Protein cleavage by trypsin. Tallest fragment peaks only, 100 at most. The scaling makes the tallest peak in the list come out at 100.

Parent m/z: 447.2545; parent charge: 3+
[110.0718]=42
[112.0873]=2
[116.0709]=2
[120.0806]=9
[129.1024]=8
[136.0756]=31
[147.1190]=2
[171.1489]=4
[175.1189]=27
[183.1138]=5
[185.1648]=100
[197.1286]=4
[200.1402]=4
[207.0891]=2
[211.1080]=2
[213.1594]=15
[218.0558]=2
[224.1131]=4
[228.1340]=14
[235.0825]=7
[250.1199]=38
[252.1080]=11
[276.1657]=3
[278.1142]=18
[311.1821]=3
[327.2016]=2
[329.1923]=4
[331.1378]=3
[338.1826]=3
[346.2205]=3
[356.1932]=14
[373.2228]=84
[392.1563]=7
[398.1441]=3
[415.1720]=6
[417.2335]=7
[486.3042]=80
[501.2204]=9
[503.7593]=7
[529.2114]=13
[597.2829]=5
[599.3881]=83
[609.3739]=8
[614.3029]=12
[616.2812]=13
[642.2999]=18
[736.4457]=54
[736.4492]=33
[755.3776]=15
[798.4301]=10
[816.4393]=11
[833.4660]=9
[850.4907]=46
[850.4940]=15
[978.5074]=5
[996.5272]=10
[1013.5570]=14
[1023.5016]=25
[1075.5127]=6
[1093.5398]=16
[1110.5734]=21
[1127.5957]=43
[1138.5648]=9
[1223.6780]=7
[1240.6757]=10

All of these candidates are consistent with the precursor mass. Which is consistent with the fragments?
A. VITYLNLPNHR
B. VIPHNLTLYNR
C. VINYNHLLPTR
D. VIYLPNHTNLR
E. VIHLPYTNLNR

Best fit: C
In terms of matched b and y ions, the counts are 4 for A, 4 for B, 12 for C, 4 for D and 4 for E.

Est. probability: 99%
Fragment annotation:
185.16	a2
373.22	y3
599.39	y5
486.30	y4
736.45	y6
850.49	y7
1127.60	y9
110.07	imm(H)
250.12	internal NY-CO
136.08	imm(Y)
175.12	y1
1110.57	y9-NH3
278.11	internal NY
213.16	b2
1013.56	y8
228.13	internal IN
356.19	y3-NH3
529.21	internal NYNH
252.11	internal NH
1240.68	y10
996.53	y8-NH3
833.47	y7-NH3
392.16	internal NYN
417.23	y7-NH3 2+
415.17	internal YNH
224.11	internal NH-CO
200.14	internal IN-CO
276.17	y2
327.20	b3
112.09	imm(R-NH3)